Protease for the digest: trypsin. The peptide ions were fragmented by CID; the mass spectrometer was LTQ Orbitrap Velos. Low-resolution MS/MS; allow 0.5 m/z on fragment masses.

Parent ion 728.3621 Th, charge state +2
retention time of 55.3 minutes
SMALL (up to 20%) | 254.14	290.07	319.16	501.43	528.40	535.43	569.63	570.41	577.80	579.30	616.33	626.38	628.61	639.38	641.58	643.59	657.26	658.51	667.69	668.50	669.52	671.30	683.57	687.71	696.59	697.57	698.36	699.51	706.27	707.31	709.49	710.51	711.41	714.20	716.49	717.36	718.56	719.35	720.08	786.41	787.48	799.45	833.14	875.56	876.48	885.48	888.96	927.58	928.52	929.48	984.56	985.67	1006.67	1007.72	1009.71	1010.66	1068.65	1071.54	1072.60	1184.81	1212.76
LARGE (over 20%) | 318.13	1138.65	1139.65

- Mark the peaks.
  535.43 -> y(5); 698.36 -> y(6) +Y; 799.45 -> y(7) +T; 928.52 -> y(8) +E; 1138.65 -> y(10) +PI; 626.38 -> y(11)²⁺ +I; 318.13 -> b(3) +M[Oxidation]GI; 528.40 -> b(5) +PI; 657.26 -> b(6) +E; 639.38 -> b(6)-H2O; 290.07 -> a(3); 929.48 -> y(8) iso1; 1139.65 -> y(10) iso1

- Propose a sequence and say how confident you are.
  1. M[Oxidation]GIPIETYFGPSK 0.99

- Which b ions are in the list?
  b3, b5 and b6.

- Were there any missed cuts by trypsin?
  None present.

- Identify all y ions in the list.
  y5, y6, y7, y8, y10 and y11.